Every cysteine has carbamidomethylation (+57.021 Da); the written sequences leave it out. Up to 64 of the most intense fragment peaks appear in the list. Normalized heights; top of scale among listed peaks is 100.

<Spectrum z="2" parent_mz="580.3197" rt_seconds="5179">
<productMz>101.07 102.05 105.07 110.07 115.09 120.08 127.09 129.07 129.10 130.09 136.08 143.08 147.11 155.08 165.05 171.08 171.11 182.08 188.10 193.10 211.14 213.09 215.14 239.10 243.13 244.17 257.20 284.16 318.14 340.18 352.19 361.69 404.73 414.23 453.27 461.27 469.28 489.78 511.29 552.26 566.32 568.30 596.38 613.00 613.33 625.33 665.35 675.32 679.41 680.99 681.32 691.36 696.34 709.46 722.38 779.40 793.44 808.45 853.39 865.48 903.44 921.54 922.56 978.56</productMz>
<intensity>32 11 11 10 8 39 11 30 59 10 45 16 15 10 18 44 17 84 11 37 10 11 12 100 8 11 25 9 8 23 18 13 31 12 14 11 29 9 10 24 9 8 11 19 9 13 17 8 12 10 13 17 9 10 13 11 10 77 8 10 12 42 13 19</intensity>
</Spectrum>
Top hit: KKPDPLEIGY [firm]
PTMs: none
Molecular formula: C54H86N12O16
Mass error: -3.1 ppm
Intensity explained: 52%
Cleavages seen: 7 of 9
Source protein: Protein bassoon (BSN, Q9UPA5)
Location: 2761-2770
Observed mass: 1158.625 Da
Specificity: one end was not made by the enzyme
Order not fixed by the main ion series: P3-D4
Peak identities:
| m/z | ion |
|---|---|
| 102.05 | Imm-E |
| 136.08 | Imm-Y |
| 171.11 | int(IG) |
| 182.08 | y1 |
| 211.14 | int(PL) |
| 213.09 | int(PD) |
| 215.14 | int(LE-CO) |
| 239.10 | y2 |
| 243.13 | int(LE) |
| 257.20 | b2 |
| 352.19 | y3 |
| 404.73 | b7++ |
| 453.27 | int(PLEI) |
| 461.27 | b8++ |
| 469.28 | b4 |
| 489.78 | b9++ |
| 552.26 | int(PDPLE) |
| 566.32 | b5 |
| 665.35 | int(PDPLEI) |
| 679.41 | b6 |
| 691.36 | y6 |
| 808.45 | b7 |
| 903.44 | y8 |
| 921.54 | b8 |
| 978.56 | b9 |

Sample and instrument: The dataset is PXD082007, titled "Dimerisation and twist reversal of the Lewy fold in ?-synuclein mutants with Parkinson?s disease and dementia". The sample material stems from Homo sapiens. The sample: material: brain; extract: sarkosyl-insoluble fraction; method: label-free LC-MS/MS, Q Exactive Plus. Digested with trypsin. Method used for fragmentation: HCD.